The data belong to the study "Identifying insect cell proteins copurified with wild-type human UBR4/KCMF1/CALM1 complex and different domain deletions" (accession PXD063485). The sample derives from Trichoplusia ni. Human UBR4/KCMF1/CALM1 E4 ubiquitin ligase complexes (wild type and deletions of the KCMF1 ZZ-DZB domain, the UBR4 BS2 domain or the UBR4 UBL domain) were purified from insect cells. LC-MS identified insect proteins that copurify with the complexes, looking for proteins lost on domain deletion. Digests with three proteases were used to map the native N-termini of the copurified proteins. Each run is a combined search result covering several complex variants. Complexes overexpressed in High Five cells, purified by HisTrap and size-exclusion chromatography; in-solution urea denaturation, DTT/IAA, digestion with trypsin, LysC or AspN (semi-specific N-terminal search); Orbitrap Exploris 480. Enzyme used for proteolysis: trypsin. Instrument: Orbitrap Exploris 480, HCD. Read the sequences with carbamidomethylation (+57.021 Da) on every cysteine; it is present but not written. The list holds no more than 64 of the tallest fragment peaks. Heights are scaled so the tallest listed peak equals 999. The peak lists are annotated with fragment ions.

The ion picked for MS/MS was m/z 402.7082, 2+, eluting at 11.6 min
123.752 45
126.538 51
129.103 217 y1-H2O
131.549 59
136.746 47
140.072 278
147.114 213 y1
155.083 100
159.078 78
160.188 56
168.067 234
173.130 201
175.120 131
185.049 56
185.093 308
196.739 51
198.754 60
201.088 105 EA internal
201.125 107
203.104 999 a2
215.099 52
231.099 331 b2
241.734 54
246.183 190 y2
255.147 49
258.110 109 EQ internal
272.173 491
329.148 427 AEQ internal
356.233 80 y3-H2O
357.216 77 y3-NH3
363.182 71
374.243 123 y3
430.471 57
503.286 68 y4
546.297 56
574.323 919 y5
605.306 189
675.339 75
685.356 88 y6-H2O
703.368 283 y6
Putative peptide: TEAEQVK, high, 99%
Chemical formula: C33H57N9O14; Precursor error: -0.8 ppm; Share of listed intensity explained: 59%; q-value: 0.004; Neutral mass: 803.402 Da